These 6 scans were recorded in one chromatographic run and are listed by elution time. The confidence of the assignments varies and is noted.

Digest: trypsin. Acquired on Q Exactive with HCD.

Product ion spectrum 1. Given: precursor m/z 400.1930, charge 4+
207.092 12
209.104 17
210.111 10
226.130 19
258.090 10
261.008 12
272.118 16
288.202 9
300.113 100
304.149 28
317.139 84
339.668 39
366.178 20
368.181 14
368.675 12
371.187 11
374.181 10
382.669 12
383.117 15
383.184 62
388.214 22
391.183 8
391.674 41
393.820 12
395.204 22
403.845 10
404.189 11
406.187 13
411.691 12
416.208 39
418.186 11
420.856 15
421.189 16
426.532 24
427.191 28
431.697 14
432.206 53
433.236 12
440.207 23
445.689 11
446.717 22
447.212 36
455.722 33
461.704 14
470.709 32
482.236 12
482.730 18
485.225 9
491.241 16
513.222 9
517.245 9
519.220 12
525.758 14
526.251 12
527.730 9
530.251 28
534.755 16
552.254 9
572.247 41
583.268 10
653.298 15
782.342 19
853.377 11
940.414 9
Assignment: no reliable match

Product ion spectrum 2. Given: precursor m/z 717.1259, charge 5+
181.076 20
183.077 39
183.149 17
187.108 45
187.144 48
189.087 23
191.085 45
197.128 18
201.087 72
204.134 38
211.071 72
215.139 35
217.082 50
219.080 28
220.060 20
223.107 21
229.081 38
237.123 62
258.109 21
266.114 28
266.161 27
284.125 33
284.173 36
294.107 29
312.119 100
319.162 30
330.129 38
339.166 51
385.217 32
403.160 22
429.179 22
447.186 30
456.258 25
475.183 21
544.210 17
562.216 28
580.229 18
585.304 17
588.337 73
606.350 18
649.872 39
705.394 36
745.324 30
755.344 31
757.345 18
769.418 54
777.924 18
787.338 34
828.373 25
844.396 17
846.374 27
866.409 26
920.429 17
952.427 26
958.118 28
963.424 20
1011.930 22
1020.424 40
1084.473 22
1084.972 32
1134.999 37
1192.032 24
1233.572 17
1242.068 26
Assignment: [Delta:H(2)C(2)]-DSTYSMSSTLTLTKDEYERHNSYTC[Carbamidomethyl]EATHK, 40%
Annotation:
m/z 284.17: y2
m/z 385.22: y3
m/z 456.26: y4
m/z 585.30: y5
m/z 745.32: y6
m/z 846.37: y7
m/z 1020.42: y16²⁺
m/z 1084.47: y17²⁺
m/z 1135.00: y18²⁺
m/z 1242.07: y20²⁺
m/z 828.37: y20³⁺
m/z 229.08: b2
m/z 330.13: b3
m/z 580.23: b5
m/z 266.16: y2-H2O
m/z 1011.93: y16-NH3²⁺
m/z 1233.57: y20-NH3²⁺
m/z 211.07: b2-H2O
m/z 312.12: b3-H2O
m/z 475.18: b4-H2O
m/z 562.22: b5-H2O
m/z 201.09: a2
m/z 1084.97: y17²⁺ iso1

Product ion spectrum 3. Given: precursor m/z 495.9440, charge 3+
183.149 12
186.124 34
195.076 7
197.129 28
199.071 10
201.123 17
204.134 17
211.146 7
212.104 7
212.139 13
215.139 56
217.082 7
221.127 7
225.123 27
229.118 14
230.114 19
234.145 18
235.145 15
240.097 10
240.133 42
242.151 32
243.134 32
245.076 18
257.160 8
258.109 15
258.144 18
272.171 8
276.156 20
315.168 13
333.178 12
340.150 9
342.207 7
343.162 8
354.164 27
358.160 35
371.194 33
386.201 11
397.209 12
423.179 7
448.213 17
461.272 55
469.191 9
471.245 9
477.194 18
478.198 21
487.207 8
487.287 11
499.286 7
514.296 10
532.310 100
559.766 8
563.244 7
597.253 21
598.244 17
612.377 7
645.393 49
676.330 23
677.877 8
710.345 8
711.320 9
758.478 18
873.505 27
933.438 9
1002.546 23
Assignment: IQELEDLLAKEK[Carbamidomethyl], 40% / IQELEDLLAK[Carbamidomethyl]EK, 30% / IQELEDLLAKE[Carbamidomethyl]K, 5%
Annotation for the first candidate:
m/z 204.13: y1
m/z 333.18: y2
m/z 461.27: y3
m/z 532.31: y4
m/z 645.39: y5
m/z 758.48: y6
m/z 873.51: y7
m/z 1002.55: y8
m/z 242.15: b2
m/z 371.19: b3
m/z 186.12: y1-H2O
m/z 315.17: y2-H2O
m/z 514.30: y4-H2O
m/z 258.14: y4-NH3²⁺
m/z 225.12: b2-NH3
m/z 354.16: b3-NH3
m/z 711.32: b6-NH3
m/z 201.12: int. DL-CO
m/z 215.14: int. EL-CO
m/z 217.08: int. ED-CO
m/z 229.12: int. DL
m/z 230.11: int. QE-CO
m/z 240.10: int. QE-H2O
m/z 243.13: int. EL
m/z 245.08: int. ED
m/z 258.11: int. QE
m/z 340.15: int. LED-H2O
m/z 358.16: int. LED
m/z 471.25: int. LEDL
m/z 487.21: int. ELED

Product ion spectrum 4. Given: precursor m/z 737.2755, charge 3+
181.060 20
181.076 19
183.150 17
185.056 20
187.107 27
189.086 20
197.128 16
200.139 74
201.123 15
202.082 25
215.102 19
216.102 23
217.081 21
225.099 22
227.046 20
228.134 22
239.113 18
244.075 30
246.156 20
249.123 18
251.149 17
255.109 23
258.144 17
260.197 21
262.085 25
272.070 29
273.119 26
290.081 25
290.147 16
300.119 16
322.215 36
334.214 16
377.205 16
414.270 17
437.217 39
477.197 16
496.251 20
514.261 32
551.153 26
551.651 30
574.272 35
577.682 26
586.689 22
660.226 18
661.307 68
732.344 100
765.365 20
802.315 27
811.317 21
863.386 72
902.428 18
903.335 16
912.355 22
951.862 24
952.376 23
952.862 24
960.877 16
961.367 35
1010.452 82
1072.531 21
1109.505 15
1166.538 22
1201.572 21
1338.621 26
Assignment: EC[Carbamidomethyl]PSDEC[Carbamidomethyl]GAGVFMASHFDR, carrying a calcium ion in place of two protons (+37.947 Da) at an undetermined site, 90%
Annotation:
m/z 290.15: y2
m/z 437.22: y3
m/z 574.27: y4
m/z 661.31: y5
m/z 732.34: y6
m/z 863.39: y7
m/z 1010.45: y8
m/z 1109.51: y9
m/z 1166.54: y10
m/z 811.32: y14²⁺
m/z 912.36: y16²⁺
m/z 960.88: y17²⁺
m/z 290.08: b2
m/z 273.12: y2-NH3
m/z 802.32: y14-H2O²⁺
m/z 903.34: y16-H2O²⁺
m/z 951.86: y17-H2O²⁺
m/z 272.07: b2-H2O
m/z 262.09: a2
m/z 228.13: int. AGV
m/z 300.12: int. PSD

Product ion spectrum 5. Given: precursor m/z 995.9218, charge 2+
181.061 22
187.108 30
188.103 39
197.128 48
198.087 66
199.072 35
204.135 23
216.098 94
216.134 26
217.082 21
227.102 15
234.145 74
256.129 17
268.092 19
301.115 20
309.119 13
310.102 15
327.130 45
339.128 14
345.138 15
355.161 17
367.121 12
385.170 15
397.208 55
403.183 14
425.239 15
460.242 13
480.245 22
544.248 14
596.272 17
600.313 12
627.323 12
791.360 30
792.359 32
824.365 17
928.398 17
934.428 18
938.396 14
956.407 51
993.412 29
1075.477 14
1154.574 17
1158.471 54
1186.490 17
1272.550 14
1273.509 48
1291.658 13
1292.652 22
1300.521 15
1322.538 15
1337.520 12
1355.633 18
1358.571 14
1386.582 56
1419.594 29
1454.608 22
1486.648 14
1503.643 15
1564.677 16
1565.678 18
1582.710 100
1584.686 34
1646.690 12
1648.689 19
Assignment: NTEPVLDSDGSYFM[Oxidation]YSK plus a sodium ion in place of a proton (+21.982 Da), site not determined, 90%
Annotation:
m/z 234.15: y2
m/z 397.21: y3
m/z 544.25: y4
m/z 1337.52: y11
m/z 1646.69: y14
m/z 216.10: b2
m/z 345.14: b3
m/z 993.41: b9
m/z 1300.52: b12
m/z 216.13: y2-H2O
m/z 480.25: y4-CH4SO
m/z 934.43: y8-CH4SO
m/z 1158.47: y10-CH4SO
m/z 1386.58: y12-CH4SO
m/z 1582.71: y14-CH4SO
m/z 198.09: b2-H2O
m/z 199.07: b2-NH3
m/z 327.13: b3-H2O
m/z 188.10: a2
m/z 425.24: int. PVLD

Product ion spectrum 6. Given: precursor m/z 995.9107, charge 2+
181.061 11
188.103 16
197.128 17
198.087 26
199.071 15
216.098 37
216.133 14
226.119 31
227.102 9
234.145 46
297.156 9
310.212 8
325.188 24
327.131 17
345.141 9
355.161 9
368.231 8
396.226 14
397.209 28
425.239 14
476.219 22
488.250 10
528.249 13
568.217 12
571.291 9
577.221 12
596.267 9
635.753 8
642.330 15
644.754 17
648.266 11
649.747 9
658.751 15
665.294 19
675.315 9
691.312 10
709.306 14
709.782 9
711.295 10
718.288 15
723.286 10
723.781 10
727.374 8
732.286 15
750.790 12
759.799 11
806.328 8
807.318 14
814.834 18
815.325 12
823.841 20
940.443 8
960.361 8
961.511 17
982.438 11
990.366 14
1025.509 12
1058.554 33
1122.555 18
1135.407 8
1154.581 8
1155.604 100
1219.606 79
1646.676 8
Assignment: NTEPVLDSDGSYFMYSK, carrying a calcium ion in place of two protons (+37.947 Da) at an undetermined site, 90%
Annotation:
m/z 234.15: y2
m/z 397.21: y3
m/z 528.25: y4
m/z 675.32: y5
m/z 982.44: y8
m/z 1135.41: y9
m/z 1646.68: y14
m/z 823.84: y14²⁺
m/z 216.10: b2
m/z 345.14: b3
m/z 216.13: y2-H2O
m/z 814.83: y14-H2O²⁺
m/z 815.33: y14-NH3²⁺
m/z 198.09: b2-H2O
m/z 199.07: b2-NH3
m/z 327.13: b3-H2O
m/z 188.10: a2
m/z 310.21: int. PVL
m/z 425.24: int. PVLD